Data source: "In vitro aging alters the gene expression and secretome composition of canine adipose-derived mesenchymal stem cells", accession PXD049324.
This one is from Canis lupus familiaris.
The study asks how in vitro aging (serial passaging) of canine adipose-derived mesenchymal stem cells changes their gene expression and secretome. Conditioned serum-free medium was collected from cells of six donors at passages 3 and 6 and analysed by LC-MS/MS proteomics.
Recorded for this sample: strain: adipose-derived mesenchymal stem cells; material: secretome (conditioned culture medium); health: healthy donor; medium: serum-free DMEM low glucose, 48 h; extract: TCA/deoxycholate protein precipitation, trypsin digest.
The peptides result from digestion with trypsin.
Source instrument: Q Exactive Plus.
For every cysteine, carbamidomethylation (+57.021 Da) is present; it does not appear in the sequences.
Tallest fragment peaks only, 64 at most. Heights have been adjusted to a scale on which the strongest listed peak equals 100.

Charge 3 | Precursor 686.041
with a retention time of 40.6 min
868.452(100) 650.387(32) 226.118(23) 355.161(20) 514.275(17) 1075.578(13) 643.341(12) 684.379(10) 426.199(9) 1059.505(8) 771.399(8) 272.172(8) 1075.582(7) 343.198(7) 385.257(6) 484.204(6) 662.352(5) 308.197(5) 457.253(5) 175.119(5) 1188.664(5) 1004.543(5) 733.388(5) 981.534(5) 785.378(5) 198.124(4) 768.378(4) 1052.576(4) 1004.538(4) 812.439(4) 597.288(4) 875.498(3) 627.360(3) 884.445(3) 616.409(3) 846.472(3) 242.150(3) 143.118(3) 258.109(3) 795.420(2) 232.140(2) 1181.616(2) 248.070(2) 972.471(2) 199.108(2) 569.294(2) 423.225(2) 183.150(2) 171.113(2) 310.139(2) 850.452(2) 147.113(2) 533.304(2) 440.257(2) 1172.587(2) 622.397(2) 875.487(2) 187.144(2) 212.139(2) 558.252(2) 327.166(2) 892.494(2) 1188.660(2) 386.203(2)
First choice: KVDPPLPQEAIPQEELPR [secure, 99%]
Modified residues: none
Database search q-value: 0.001
Observed mass: 2055.101 Da
Residues whose order the peaks leave open: K1-D3, P4-L6, P7-Q8
Ion assignments: 175.119 -> y1, 272.172 -> y2, 385.257 -> y3, 643.341 -> y5, 771.399 -> y6, 386.203 -> y6²⁺, 868.452 -> y7, 981.534 -> y8, 1052.576 -> y9, 1181.616 -> y10, 343.198 -> b3, 650.387 -> b6, 875.498 -> b8, 1004.543 -> b9, 1075.578 -> b10, 1188.664 -> b11, 423.225 -> b4-NH3, 622.397 -> a6, 198.124 -> int PQ-CO, 226.118 -> int PQ, 258.109 -> int QE, 308.197 -> int PPL, 310.139 -> int DPP, 355.161 -> int PQE, 426.199 -> int PQEA, 484.204 -> int PQEE, 533.304 -> int PPLPQ, 597.288 -> int PQEEL, 662.352 -> int PPLPQE